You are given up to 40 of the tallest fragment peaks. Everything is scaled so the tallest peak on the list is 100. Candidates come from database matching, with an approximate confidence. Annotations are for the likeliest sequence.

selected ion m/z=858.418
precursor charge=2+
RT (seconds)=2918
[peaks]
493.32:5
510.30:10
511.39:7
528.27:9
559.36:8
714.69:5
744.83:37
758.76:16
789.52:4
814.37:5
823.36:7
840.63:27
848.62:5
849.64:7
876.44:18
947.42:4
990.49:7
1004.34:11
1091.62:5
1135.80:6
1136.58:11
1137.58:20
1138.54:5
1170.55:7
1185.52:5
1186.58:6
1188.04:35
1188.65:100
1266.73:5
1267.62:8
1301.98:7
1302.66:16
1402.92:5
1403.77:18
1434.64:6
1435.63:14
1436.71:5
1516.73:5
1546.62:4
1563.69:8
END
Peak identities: 559.36 y4 | 789.52 y6 | 876.44 y7 | 947.42 y8 | 1004.34 y9 | 1091.62 y10 | 1188.65 y11 | 1302.66 y12 | 1403.77 y13 | 1516.73 y14 | 758.76 y14(2+) | 528.27 b5 | 840.63 b9 | 1563.69 b15 | 1170.55 y11-H2O | 510.30 b5-H2O | 823.36 b9-NH3 | 1546.62 b15-NH3 | 849.64 prec-H2O(2+)
Call: AQITNPSGASTEC[Carbamidomethyl]FVK[Label:13C(6)] - very strong
PTMs: carbamidomethylation on C13 and a heavy SILAC label on K16 | Calculated monoisotopic mass: 1714.8292 Da | Share of listed intensity explained: 58% | Backbone bonds with an ion: 11 of 15 | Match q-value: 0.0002 | Protein: Filamin-B (Flnb, Q80X90) | Position in protein: 1268-1283 | Neutral mass: 1714.821 Da

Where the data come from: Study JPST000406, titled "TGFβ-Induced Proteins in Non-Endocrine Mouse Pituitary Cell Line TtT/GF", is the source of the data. Origin (species): Mus musculus. Conditions of this sample: strain: TtT/GF; material: cultured cells; silac mix: vehicle (light) and TGFβ (heavy); fraction: fraction 14. Enzymatic digestion was performed using trypsin. Mass spectrometer: LTQ Orbitrap. The fragment scans are low resolution (about ±0.5 m/z).